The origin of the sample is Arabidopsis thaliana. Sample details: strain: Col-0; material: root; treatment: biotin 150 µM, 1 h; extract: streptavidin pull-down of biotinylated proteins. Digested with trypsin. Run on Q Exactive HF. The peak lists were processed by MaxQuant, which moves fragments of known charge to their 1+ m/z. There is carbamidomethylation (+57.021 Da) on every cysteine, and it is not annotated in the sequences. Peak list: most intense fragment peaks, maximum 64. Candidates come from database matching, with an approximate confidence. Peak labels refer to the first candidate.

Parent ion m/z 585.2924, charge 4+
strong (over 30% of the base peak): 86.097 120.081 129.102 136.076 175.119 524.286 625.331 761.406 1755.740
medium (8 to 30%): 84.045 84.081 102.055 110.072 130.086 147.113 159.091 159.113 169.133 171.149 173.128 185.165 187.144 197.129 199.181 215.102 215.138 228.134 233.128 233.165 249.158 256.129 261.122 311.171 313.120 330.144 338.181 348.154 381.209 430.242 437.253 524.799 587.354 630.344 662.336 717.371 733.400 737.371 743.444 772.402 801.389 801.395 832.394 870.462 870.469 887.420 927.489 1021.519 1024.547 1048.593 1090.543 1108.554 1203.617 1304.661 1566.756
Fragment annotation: {"y_1": 175.119, "y_2": 338.181, "y_3": 437.253, "y_4": 524.286, "y_5": 625.331, "y_6": 772.402, "y_7": 887.420, "b_6": 662.336, "b_7": 761.406, "b_7²⁺": 381.209, "b_9": 1021.519, "b_10": 1108.554, "b_14": 1566.756, "b_10-H2O": 1090.543, "b_11-H2O": 1203.617, "b_12-H2O": 1304.661, "b_13-H2O²⁺": 717.371, "int VP-CO": 169.133, "int LT-CO": 187.144, "int VP": 197.129, "int LT": 215.138, "int PY-CO": 233.128, "int PY": 261.122, "int PYS-H2O": 330.144, "int PYS": 348.154, "E-H2O immonium": 84.045, "K-NH3 immonium": 84.081, "L/I immonium": 86.097, "E immonium": 102.055, "H immonium": 110.072, "F immonium": 120.081, "Y immonium": 136.076}
Match: KPQNHGVPYSLTEDFTSVYR
Probability: 99%
Molecular formula: C105H156N28O33
Theoretical neutral mass: 2337.1390 Da
Bonds covered: 11 of 19
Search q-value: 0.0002